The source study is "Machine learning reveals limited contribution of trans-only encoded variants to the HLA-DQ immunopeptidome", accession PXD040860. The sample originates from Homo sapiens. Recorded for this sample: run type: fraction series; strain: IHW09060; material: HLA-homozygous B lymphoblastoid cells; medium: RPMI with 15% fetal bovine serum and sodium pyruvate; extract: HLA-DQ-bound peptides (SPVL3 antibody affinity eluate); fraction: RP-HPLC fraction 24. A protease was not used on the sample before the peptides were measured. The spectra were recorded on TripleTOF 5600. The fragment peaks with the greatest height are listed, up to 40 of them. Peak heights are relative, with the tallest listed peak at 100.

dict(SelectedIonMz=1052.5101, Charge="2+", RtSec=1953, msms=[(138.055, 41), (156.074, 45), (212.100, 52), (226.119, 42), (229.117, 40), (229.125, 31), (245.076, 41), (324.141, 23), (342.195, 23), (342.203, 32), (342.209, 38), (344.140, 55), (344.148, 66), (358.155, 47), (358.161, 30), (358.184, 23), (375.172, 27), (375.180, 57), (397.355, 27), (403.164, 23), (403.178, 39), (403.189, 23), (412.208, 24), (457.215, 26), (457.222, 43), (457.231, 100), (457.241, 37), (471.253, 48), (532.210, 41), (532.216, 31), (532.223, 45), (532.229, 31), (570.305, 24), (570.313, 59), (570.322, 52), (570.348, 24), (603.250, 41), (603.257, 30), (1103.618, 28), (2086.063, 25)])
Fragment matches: 156.07 y1 +H, 403.18 b4, 532.22 b5 +E, 603.25 b6 +A, 375.18 a4
Candidates, best first: {"(-17.03)-QPGHEAVTSAVDQLQQEFH": 0.60, "other": 0.40}
Measured neutral mass: 2103.006 Da